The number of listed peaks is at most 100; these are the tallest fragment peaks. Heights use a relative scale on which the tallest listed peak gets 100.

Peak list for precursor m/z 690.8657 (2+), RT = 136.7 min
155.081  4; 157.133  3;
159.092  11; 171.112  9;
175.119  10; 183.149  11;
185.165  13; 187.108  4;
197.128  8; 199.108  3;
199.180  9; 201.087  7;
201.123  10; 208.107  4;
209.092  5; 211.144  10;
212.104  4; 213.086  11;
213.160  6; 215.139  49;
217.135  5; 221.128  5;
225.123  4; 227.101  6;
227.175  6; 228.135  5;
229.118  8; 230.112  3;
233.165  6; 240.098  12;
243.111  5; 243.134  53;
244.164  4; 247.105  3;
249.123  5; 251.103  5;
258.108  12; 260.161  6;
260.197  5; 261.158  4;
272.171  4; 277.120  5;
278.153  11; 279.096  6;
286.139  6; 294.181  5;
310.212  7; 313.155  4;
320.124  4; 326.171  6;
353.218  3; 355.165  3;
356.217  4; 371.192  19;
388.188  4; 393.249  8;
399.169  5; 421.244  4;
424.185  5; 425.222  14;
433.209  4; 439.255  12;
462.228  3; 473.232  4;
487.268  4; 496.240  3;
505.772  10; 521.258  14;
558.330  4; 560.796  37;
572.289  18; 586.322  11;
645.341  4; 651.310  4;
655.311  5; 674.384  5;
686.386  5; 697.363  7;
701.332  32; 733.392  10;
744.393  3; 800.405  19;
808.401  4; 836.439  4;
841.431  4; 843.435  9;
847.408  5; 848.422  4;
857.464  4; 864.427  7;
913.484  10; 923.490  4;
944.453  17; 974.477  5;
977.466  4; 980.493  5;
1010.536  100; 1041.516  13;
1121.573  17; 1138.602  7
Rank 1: LEQPLVEFFMK [99%]
Mods: none; Elemental formula: C66H101N13O17S; Calculated mass: 1379.7159 Da; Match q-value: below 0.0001; Protein: Phosphoribosylaminoimidazole-succinocarboxamide synthase (purC, O67881); Residues: 113-123; Neutral mass: 1379.717 Da
Peaks accounted for: 1010.54 is y8, 243.13 is b2, 215.14 is a2, 560.80 is y9-H2O++, 701.33 is y5, 800.41 is y6, 371.19 is b3, 572.29 is y4, 1121.57 is y9-NH3, 425.22 is y3, 185.17 is int LV-CO, 258.11 is int EQ, 439.26 is int PLVE, 240.10 is int EQ-H2O, 183.15 is int PL-CO, 586.32 is int PLVEF, 278.15 is y2, 505.77 is y8++, 913.48 is y7, 733.39 is int PLVEFF, 201.12 is int VE-CO, 211.14 is int PL, 229.12 is int VE, 1138.60 is y9, 310.21 is int PLV, 213.16 is int LV, 277.12 is int EF, 424.19 is int EFF, 249.12 is int EF-CO, 225.12 is b2-H2O, 230.11 is int EQ-CO

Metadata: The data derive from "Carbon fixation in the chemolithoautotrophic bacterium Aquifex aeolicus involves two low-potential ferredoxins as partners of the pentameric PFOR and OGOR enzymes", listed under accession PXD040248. This one is from Aquifex aeolicus. Recorded for this sample: strain: VF5; material: cells; medium: SME mineral medium with thiosulfate under H2/CO2; time: late exponential phase; extract: total protein extract (5% SDS), S-Trap digestion. Enzymatic digestion was performed using trypsin. Setup: Q Exactive, HCD.